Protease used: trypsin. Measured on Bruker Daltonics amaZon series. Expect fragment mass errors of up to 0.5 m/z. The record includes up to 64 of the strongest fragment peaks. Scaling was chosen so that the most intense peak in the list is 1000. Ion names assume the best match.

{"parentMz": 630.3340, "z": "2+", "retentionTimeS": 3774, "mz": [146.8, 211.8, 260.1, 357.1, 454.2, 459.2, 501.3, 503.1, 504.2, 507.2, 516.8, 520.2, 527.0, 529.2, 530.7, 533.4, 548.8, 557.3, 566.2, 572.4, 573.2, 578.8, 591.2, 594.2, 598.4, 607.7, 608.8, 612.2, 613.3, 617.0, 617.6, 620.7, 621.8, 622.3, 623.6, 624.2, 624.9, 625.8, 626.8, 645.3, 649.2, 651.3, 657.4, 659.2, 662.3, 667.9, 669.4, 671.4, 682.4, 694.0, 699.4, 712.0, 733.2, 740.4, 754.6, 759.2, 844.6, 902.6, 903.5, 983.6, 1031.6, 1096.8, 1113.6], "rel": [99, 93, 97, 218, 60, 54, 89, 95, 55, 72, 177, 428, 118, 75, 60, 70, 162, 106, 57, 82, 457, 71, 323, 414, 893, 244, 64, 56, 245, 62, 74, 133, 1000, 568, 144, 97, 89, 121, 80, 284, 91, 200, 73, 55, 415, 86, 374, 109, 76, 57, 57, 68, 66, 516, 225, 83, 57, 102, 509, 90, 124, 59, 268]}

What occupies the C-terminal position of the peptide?
Lysine, K.

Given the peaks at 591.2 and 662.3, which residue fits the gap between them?
For a gap of 71.1, the match is alanine (A), with residue mass 71.0.

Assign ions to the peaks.
260.1,y2
501.3,y4
598.4,y5
669.4,y6
740.4,y7
903.5,y8
1031.6,y9
516.8,y9++
357.1,b3
520.2,b4
591.2,b5
662.3,b6
759.2,b7
1113.6,b10
503.1,b4-NH3
645.3,b6-NH3
573.2,b5-H2O or y10++
621.8,p-H2O++
622.3,p-NH3++

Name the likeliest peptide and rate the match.
NNQYAAPQIIK (confidence 0.99)

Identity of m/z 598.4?
Assignment for m/z 598.4: y5, i.e. the last 5 residues (PQIIK), charge 1+.

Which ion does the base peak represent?
The ion at m/z 621.8 is p-H2O++, corresponding to the whole peptide after loss of water.